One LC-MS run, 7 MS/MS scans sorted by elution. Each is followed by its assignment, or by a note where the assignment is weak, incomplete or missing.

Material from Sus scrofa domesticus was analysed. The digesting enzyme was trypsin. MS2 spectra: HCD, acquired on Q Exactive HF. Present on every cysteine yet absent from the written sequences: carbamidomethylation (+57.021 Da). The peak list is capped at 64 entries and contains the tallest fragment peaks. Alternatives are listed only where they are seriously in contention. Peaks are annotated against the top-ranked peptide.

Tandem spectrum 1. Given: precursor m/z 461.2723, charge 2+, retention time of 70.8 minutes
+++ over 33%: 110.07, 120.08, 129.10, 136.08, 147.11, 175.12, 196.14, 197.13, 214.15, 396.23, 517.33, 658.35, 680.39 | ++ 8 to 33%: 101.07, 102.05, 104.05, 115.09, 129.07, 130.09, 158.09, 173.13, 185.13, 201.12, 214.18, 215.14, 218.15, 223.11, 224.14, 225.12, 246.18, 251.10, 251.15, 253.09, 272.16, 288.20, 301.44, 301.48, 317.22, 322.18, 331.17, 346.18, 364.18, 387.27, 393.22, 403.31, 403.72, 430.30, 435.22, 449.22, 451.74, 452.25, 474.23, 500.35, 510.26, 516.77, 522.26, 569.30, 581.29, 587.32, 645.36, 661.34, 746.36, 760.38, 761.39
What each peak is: [(147.11, "y1 +K"), (246.18, "y2 +V"), (317.22, "y3 +A"), (430.30, "y4 +L"), (517.33, "y5 +S"), (680.39, "y6 +Y"), (129.10, "y1-H2O"), (130.09, "y1-NH3"), (224.14, "b2-H2O"), (225.12, "b2-NH3"), (474.23, "b4-H2O"), (587.32, "b5-H2O"), (658.35, "b6-H2O"), (101.07, "a1"), (214.15, "a2"), (272.16, "SLA internal"), (346.18, "IYS-H2O internal"), (364.18, "IYS internal"), (435.22, "YSLA internal"), (136.08, "Y immonium")]
First choice: QIYSLAVK
Match confidence: high, 99%
Could also be: -
Modified residues: none
Mass error: -3.3 ppm
Bonds covered: 6 of 7
Observed mass: 920.530 Da
Order taken from the database: Q1-I2

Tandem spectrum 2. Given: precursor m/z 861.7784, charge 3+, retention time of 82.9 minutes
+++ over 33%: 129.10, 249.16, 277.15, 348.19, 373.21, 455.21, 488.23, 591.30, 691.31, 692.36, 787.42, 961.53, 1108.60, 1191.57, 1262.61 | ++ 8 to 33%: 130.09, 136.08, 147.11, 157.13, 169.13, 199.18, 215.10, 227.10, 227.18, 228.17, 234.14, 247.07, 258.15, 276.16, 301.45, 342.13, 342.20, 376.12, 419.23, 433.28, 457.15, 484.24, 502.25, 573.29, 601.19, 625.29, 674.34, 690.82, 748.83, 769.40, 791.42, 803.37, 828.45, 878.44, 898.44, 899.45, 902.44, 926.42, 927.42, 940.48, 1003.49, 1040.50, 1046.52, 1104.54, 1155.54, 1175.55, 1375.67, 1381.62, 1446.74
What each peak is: [(147.11, "y1 +K"), (234.14, "y2 +S"), (591.30, "y5 +EEV"), (787.42, "y7 +PV"), (1046.52, "y9 +MQ"), (1175.55, "y10 +E"), (1375.67, "y12 +SL"), (878.44, "y16^2"), (215.10, "b2 +VD"), (828.45, "b7"), (769.40, "b14^2"), (129.10, "y1-H2O"), (130.09, "y1-NH3"), (573.29, "y5-H2O"), (898.44, "y8-NH3"), (277.15, "b5-H2O^2"), (455.21, "PVEE internal"), (484.24, "EEKP internal"), (899.45, "y8-NH3 isotope")]
First choice: VDVKEEKPPVSSLEMQPVEEVSK
Match confidence: fairly high, 90%
Could also be: -
Modified residues: none
Mass error: -0.6 ppm
Bonds covered: 9 of 22
Observed mass: 2582.313 Da
Order taken from the database: V1-D2, V3-K7, P8-S11, S12-L13, M15-Q16, P17-V18, E19-V21
Probable second peptide in the scan: YIAIASTTVETAEPEK (2+, m/z 861.95): y2 276.16, b3 348.19, y3 373.21, y4 502.25, y6 674.34, y7 803.37, y8 902.44, y9 1003.49, y10 1104.54, y11 1191.57, y12 1262.61, y14 1446.74

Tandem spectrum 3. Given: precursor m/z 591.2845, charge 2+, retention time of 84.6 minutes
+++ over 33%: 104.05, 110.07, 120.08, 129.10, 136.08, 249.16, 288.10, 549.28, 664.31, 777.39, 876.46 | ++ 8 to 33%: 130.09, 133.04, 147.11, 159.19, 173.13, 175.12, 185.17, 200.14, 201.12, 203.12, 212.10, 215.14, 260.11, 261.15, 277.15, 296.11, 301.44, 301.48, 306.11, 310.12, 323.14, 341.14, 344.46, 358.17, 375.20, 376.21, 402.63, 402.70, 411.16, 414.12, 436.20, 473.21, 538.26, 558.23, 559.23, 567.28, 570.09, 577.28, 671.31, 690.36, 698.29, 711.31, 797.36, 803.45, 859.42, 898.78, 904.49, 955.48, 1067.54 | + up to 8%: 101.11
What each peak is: [(175.12, "y1 +R"), (436.20, "y3 +CT"), (549.28, "y4 +I"), (664.31, "y5 +D"), (777.39, "y6 +L"), (876.46, "y7 +V"), (306.11, "b3 +SSM"), (288.10, "b3-H2O"), (104.05, "M immonium"), (133.04, "C(cam) immonium")]
First choice: SSMVLDICTR
Match confidence: high, 99%
Could also be: -
Modified residues: only the fixed ones
Mass error: -3.0 ppm
Bonds covered: 6 of 9
Observed mass: 1180.554 Da
Order taken from the database: S1-M3, C8-T9
Probable second peptide in the scan: FTHGDITSLVCYNNK (3+, m/z 590.28): y1 147.11, y2 261.15, y3 375.20, y4 538.26, b5 558.23, b6 671.31, y5 698.29, y6 797.36

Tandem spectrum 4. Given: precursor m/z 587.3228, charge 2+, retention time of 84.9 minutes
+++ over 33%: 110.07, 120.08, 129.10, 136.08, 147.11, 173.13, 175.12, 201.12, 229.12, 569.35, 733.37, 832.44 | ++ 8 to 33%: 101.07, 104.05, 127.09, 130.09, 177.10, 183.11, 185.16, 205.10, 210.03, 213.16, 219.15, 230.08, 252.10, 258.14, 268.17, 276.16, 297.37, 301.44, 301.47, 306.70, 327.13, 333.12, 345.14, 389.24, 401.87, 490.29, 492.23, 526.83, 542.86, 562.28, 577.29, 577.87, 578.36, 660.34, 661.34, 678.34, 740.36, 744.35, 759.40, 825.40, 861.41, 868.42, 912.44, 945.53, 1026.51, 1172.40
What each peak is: [(147.11, "y1 +K"), (276.16, "y2 +E"), (389.24, "y3 +I"), (490.29, "y4 +T"), (733.37, "y6 +DQ"), (832.44, "y7 +V"), (945.53, "y8 +L"), (229.12, "b2 +DL"), (129.10, "y1-H2O"), (130.09, "y1-NH3"), (258.14, "y2-H2O"), (201.12, "a2"), (327.13, "DQT-H2O internal"), (345.14, "DQT internal"), (101.07, "Q immonium")]
First choice: DLLVDQTIEK
Match confidence: low, 50%
Could also be: DLIVDQTIEK - low, 50%
Leucine and isoleucine cannot be told apart here.
Observed mass: 1172.631 Da

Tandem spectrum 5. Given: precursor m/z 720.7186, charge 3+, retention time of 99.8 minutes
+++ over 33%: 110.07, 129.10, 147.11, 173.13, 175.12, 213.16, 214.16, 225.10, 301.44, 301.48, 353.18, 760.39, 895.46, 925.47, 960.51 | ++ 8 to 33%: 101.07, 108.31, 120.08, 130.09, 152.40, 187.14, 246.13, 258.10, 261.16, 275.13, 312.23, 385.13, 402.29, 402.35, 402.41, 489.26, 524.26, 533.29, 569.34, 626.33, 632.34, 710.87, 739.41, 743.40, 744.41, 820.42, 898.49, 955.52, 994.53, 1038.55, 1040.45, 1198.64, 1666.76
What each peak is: [(147.11, "y1 +K"), (261.16, "y2 +N"), (489.26, "y4 +LD"), (626.33, "y5 +H"), (739.41, "y6 +L"), (925.47, "y8 +AD"), (1038.55, "y9 +L"), (895.46, "b10"), (994.53, "b11 +V"), (129.10, "y1-H2O"), (130.09, "y1-NH3"), (820.42, "b9-H2O"), (173.13, "a2"), (101.07, "Q immonium"), (110.07, "H immonium")]
First choice: SLGSHAATLGVQLADLHLDNK
Match confidence: fairly high, 90%
Could also be: -
Modified residues: none
Mass error: +0.2 ppm
Bonds covered: 9 of 20
Observed mass: 2159.134 Da
Order taken from the database: S1-G10, A14-D15, L18-D19

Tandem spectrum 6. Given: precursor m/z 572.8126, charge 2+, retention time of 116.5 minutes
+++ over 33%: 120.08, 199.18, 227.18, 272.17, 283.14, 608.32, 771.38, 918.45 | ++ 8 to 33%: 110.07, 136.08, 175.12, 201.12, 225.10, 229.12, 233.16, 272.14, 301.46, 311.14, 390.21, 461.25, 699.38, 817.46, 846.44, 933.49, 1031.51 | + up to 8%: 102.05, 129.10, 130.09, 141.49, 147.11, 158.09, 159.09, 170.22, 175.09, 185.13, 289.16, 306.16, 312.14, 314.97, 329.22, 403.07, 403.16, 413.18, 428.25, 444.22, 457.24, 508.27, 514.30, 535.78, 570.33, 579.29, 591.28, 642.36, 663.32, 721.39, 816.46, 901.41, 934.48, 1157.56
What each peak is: [(175.12, "y1 +R"), (289.16, "y2 +N"), (390.21, "y3 +T"), (461.25, "y4 +A"), (608.32, "y5 +F"), (771.38, "y6 +Y"), (918.45, "y7 +F"), (227.18, "b2 +LL"), (158.09, "y1-NH3"), (272.14, "y2-NH3"), (444.22, "y4-NH3"), (591.28, "y5-NH3"), (901.41, "y7-NH3"), (199.18, "a2"), (283.14, "FY-CO internal"), (311.14, "FY internal"), (120.08, "F immonium"), (136.08, "Y immonium")]
First choice: LLFYFATNR
Match confidence: high, 99%
Could also be: -
Modified residues: none
Mass error: +2.6 ppm
Bonds covered: 7 of 8
Observed mass: 1143.611 Da
Order taken from the database: none

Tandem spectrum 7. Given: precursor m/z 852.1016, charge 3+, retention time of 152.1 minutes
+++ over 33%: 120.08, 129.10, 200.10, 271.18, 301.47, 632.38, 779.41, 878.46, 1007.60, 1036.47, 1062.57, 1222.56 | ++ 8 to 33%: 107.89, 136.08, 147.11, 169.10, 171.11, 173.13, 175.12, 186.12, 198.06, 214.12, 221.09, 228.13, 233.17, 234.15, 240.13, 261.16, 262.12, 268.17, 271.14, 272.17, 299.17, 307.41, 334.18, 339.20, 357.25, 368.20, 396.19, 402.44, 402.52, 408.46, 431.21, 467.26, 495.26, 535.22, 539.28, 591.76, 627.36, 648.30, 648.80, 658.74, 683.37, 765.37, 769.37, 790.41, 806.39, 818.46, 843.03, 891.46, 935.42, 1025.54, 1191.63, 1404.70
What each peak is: [(147.11, "y1 +K"), (234.15, "y2 +S"), (495.26, "y4 +NF"), (779.41, "y7 +GNL"), (878.46, "y8 +V"), (1025.54, "y9 +F"), (240.13, "b2 +[-17.0265]-QK"), (339.20, "b3 +V"), (539.28, "b5 +EA"), (769.37, "b7 +TE"), (765.37, "b14^2"), (129.10, "y1-H2O"), (120.08, "F immonium")]
First choice: [-17.0265]-QKVEATEPTTSFNLFVGNLNFSK
Match confidence: fairly high, 90%
Could also be: -
Modified residues: cyclisation to pyroglutamate on the N-terminus
Mass error: +3.1 ppm
Bonds covered: 10 of 22
Observed mass: 2553.283 Da
Order taken from the database: Q1-K2, E4-A5, T6-E7, P8-L14, G17-L19, N20-F21
Probable second peptide in the scan: AAGVNVEPFWPGLFAK (2+, m/z 851.95): b3 200.10, b4 299.17, y6 632.38, y7 818.46, y9 1062.57